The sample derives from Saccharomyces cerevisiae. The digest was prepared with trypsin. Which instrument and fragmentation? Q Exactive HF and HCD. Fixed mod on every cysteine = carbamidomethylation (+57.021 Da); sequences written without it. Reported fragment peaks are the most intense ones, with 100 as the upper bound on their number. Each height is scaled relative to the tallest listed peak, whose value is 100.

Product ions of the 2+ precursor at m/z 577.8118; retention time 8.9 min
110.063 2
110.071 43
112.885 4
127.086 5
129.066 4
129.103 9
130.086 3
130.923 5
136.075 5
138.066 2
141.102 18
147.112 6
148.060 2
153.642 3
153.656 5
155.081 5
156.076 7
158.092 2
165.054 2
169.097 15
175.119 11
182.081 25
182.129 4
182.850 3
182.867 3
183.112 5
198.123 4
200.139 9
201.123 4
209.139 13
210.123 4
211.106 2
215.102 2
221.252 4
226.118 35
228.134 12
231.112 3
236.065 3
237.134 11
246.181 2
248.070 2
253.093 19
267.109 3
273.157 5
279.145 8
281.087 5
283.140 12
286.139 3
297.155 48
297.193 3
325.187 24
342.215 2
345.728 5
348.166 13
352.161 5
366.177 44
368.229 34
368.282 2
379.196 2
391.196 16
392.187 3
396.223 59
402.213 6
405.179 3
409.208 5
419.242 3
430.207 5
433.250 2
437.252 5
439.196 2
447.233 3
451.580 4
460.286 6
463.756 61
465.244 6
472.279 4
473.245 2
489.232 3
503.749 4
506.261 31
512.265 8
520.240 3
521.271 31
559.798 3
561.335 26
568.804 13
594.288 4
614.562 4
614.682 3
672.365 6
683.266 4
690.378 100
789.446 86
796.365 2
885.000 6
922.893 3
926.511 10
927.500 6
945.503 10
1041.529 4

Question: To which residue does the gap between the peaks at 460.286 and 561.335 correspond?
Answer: The interval measures 101.049 and matches threonine (T), residue mass 101.048.

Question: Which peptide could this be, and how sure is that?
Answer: IDHVETTLAR (near certain)

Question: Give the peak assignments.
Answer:
y6 690.378
y7 789.446
y8++ 463.756
b3 366.177
immonium H 110.071
y9++ 521.271
y5 561.335
DH internal 253.093
HV-CO internal 209.139
parent-H2O++ 568.804
y1 175.119
HV internal 237.134
y8 926.511
y9-H2O++ 512.265
y4 460.286
y6-H2O 672.365
b4 465.244
DHV internal 352.161
a4 437.252
b5 594.288
y9 1041.529
a2 201.123
b4-H2O 447.233
b2-H2O 211.106
y3-NH3 342.215
y1-NH3 158.092

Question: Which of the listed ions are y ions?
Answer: y1, y4, y5, y6, y7, y8 and y9.

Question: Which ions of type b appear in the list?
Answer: b3, b4 and b5.